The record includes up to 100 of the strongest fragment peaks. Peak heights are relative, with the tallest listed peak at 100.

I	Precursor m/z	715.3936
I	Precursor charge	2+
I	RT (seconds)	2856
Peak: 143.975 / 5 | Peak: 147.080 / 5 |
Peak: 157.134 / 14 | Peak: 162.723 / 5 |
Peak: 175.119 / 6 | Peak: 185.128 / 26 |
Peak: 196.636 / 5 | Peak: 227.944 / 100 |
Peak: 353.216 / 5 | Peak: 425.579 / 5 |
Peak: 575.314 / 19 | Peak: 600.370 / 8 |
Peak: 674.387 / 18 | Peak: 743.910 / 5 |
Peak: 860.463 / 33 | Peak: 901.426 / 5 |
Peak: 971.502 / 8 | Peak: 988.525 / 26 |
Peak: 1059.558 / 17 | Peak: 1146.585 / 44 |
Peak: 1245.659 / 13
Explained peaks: 157.134 is a2; 175.119 is y1; 185.128 is b2; 353.216 is b4-H2O; 575.314 is y5; 674.387 is y6; 860.463 is y7; 971.502 is y8-NH3; 988.525 is y8; 1059.558 is y9; 1146.585 is y10; 1245.659 is y11
Interpretation: ALVSAQWVSEALR (prob. 99%)
Calculated monoisotopic mass: 1428.7725 Da
Error: +0.1 ppm
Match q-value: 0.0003
Precursor neutral mass: 1428.773 Da

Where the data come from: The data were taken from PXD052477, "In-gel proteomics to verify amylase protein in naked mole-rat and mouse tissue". Organisms in this study: Mus musculus and Heterocephalus glaber. Sample conditions: extract: in-gel tryptic digest. The digestion used trypsin. Acquired on Orbitrap Exploris 480 with HCD.